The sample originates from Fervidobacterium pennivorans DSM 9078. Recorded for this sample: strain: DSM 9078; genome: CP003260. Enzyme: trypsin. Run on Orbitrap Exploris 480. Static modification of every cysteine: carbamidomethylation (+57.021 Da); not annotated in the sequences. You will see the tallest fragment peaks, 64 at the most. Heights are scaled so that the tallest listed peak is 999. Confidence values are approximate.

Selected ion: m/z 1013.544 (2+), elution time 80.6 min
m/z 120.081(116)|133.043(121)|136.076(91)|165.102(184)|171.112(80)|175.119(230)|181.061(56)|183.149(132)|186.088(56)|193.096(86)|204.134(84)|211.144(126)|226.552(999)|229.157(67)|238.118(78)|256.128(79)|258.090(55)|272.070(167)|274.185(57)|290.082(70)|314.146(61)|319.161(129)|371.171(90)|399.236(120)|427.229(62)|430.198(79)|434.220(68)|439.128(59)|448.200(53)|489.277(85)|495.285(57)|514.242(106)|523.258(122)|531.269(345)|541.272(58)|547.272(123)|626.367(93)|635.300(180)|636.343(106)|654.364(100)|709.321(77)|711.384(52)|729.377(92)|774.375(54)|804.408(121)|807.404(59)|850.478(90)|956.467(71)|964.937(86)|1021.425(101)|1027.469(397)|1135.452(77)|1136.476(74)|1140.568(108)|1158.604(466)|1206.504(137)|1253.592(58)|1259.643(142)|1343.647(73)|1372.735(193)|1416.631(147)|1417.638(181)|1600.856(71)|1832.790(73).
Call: AGGAGLGGILTPTGVGTVVEN(+0.98)GK
Estimated probability: 0.99
Theoretical neutral mass: 2025.0742 Da
Bond coverage: 13 of 22
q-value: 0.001
Protein's organism: Fervidobacterium pennivorans
Precursor neutral mass: 2025.073 Da
Residues whose order the peaks leave open: A1-G3, A4-G5, T13-V15, G16-V18, G22-K23
Fragment matches:
* 1158.604 = y12+
* 531.269 = y11++
* 1372.735 = y14+
* 1259.643 = y13+
* 319.161 = y3+
* 547.272 = y5+
* 523.258 = b8-H2O+
* 804.408 = y8+
* 399.236 = a6+
* 636.343 = b9-H2O+
* 654.364 = b9+
* 729.377 = y7-H2O+
* 850.478 = b11-H2O+
* 204.134 = y2+
* 430.198 = y4-H2O+
* 256.128 = PTG internal
* 238.118 = PTG-H2O internal
* 427.229 = b6+
* 314.146 = b5+
* 541.272 = b8+
* 186.088 = b3+
* 448.200 = y4+